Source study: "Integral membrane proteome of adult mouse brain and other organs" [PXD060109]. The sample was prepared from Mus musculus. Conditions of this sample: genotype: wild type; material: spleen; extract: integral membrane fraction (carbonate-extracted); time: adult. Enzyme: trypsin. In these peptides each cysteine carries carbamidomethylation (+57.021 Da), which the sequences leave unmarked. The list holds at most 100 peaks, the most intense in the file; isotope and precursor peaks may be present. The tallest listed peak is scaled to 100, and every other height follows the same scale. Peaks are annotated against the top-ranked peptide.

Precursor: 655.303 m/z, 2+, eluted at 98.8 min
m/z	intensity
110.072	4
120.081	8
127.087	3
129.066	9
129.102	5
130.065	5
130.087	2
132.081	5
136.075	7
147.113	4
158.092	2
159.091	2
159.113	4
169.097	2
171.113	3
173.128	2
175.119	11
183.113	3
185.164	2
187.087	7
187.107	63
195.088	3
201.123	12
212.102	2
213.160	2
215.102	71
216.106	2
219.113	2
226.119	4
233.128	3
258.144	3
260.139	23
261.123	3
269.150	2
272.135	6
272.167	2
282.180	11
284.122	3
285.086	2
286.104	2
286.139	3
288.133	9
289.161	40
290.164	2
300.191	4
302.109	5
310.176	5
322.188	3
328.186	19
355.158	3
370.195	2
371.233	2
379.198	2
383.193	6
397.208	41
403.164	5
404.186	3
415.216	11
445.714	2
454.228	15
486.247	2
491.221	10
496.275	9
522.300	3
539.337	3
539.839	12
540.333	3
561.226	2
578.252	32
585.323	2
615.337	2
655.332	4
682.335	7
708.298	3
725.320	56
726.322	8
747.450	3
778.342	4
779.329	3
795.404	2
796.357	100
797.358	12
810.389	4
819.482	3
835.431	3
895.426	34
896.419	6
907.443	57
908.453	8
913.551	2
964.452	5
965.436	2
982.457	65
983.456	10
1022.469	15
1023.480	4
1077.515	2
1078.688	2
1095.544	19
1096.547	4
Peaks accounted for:
* 175.119 = y1
* 322.188 = y2
* 522.300 = y4
* 682.335 = y5
* 810.389 = y6
* 907.443 = y7
* 454.228 = y7++
* 1022.469 = y8
* 288.133 = b2
* 403.164 = b3
* 158.092 = y1-NH3
* 445.714 = y7-NH3++
* 260.139 = a2
* 120.081 = immonium F
* 159.091 = immonium W
* 908.453 = y7 isotope
* 1023.480 = y8 isotope
Sequences that fit:
- TWDPQCSIFR	99%
Formula: C58H84N16O17S; Explained intensity: 18%; Bonds covered: 7 of 9; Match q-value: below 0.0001; From protein: P2X purinoceptor 7 (P2rx7, Q9Z1M0); Protein positions: 221-230; Protein's organism: Mus musculus; Observed mass: 1308.591 Da; Order not fixed by the main ion series: T1-W2, S7-I8